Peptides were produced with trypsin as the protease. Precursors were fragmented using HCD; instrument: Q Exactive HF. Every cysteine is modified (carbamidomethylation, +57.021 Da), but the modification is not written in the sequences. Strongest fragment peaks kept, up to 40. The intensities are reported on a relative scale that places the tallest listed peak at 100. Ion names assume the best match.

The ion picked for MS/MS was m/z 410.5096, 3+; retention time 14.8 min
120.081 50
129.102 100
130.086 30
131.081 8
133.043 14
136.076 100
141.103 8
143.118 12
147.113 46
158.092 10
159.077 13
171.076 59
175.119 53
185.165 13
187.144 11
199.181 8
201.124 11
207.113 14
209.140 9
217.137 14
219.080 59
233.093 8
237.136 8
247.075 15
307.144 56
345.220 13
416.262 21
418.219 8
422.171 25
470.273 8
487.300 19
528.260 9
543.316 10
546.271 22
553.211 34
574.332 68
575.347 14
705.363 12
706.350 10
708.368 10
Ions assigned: y1 at 147.113 | y2 at 307.144 | y3 at 422.171 | y4 at 553.211 | b6 at 546.271 | y1-H2O at 129.102 | y1-NH3 at 130.086 | b6-H2O at 528.260 | immonium C(cam) at 133.043
Proposed peptides: {"KMTGAGMMDCK": "99%"}
Chemical formula: C47H84N14O16S4 | Monoisotopic mass: 1228.5073 Da | Precursor mass error: -0.2 ppm | Matched intensity: 33% | Bond coverage: 5 of 10 | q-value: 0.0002 | Neutral mass: 1228.507 Da | Order not shown by the fragments: K1-G6